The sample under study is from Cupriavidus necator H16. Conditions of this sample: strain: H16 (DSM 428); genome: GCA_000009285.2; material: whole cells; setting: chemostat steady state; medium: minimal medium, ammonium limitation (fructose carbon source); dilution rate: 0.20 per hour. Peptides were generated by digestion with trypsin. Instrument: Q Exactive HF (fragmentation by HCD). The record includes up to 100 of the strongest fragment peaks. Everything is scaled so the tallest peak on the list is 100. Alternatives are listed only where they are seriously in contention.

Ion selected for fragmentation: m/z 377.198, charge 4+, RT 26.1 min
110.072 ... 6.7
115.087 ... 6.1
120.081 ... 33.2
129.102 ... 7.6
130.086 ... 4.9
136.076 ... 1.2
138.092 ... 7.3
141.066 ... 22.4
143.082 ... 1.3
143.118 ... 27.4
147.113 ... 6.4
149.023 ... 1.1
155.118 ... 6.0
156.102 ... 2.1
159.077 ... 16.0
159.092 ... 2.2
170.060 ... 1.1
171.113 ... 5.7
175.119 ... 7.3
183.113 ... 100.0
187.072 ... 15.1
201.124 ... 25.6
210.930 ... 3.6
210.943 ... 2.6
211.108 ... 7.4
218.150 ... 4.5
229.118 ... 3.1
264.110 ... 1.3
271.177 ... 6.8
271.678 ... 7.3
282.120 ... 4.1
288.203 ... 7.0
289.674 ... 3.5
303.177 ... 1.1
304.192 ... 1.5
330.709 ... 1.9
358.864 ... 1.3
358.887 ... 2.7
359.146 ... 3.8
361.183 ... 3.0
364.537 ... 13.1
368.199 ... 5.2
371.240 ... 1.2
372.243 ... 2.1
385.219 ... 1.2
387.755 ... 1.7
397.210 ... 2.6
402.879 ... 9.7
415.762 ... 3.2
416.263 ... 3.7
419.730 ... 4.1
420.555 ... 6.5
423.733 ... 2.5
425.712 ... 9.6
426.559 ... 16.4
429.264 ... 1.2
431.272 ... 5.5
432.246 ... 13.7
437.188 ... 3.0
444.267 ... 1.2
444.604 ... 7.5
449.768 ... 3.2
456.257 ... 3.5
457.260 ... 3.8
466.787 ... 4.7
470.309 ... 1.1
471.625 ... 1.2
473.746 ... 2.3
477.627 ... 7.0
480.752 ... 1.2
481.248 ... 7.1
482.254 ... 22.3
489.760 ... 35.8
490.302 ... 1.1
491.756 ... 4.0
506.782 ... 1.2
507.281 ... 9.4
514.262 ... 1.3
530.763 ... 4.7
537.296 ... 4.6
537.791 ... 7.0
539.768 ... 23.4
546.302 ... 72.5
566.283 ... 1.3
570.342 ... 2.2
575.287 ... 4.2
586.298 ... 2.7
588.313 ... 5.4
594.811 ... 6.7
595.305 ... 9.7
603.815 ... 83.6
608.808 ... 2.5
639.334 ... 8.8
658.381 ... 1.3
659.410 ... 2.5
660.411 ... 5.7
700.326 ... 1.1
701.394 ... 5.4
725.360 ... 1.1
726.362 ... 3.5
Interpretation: EVADLDREFQRK
Assignment confidence: 99%
Mods: none
Molecular formula: C64H104N20O22
Theoretical neutral mass: 1504.7634 Da
Share of listed intensity explained: 53%
Backbone bonds with an ion: 8 of 11
Protein match: Hypothetical outer membrane protein (H16_A2046, Q0KA25)
Location: 99-110
Protein's organism: Cupriavidus necator
Neutral mass: 1504.763 Da
Residues the ladder does not order: E1-V2, R7-E8, Q10-R11
Fragment ions: 120.081 -> immonium F; 129.102 -> y1-H2O; 130.086 -> y1-NH3; 143.118 -> int VA-CO; 147.113 -> y1; 159.077 -> int AD-CO; 171.113 -> int VA; 187.072 -> int AD; 201.124 -> a2; 211.108 -> b2-H2O; 229.118 -> b2; 289.674 -> y4^2+; 364.537 -> y8^3+; 385.219 -> int LDR; 402.879 -> y9^3+; 423.733 -> y6-NH3^2+; 426.559 -> y10^3+; 431.272 -> y3; 432.246 -> y6^2+; 480.752 -> y7-H2O^2+; 481.248 -> y7-NH3^2+; 489.760 -> y7^2+; 514.262 -> int LDRE; 537.296 -> y8-H2O^2+; 537.791 -> y8-NH3^2+; 546.302 -> y8^2+; 594.811 -> y9-H2O^2+; 595.305 -> y9-NH3^2+; 603.815 -> y9^2+; 639.334 -> y10^2+